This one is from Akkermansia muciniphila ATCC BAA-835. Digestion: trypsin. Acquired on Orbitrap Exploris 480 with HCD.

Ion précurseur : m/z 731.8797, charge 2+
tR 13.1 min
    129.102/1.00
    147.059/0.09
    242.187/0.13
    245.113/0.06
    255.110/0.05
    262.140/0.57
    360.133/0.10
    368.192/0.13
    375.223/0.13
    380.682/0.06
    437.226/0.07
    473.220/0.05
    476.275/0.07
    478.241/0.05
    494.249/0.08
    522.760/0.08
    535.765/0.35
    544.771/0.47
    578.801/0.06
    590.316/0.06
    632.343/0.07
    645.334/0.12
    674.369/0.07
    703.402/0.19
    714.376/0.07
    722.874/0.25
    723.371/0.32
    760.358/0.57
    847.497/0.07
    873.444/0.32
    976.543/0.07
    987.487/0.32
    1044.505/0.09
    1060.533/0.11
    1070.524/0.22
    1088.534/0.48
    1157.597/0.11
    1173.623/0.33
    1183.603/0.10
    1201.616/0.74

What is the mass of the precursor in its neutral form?
1461.745 Da, from (m/z − 1.00728) × 2.

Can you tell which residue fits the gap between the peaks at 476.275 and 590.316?
The residue matching the gap of 114.041 is asparagine (N), residue mass 114.043.

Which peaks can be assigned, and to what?
242.187 -> internal LK; 245.113 -> y_2-NH3; 262.140 -> y_2; 375.223 -> y_3; 380.682 -> b_7²⁺; 437.226 -> b_8²⁺; 476.275 -> y_4; 494.249 -> b_9²⁺; 535.765 -> b_10-H2O²⁺; 544.771 -> b_10²⁺; 590.316 -> y_5; 645.334 -> b_6; 703.402 -> y_6; 722.874 -> parent-H2O²⁺; 723.371 -> parent-NH3²⁺; 760.358 -> b_7; 873.444 -> b_8; 987.487 -> b_9; 1060.533 -> a_10; 1070.524 -> b_10-H2O; 1088.534 -> b_10; 1173.623 -> a_11; 1183.603 -> b_11-H2O; 1201.616 -> b_11

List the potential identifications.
{"RTASTQDLNTLKD": 0.99}

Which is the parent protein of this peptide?
NADH-quinone oxidoreductase subunit K (nuoK, B2ULY3), residues 93 to 105.

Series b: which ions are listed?
b6, b7, b8, b9, b10 and b11.

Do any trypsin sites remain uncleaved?
2 missed, following R1 and K12.

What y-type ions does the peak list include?
y2, y3, y4, y5 and y6.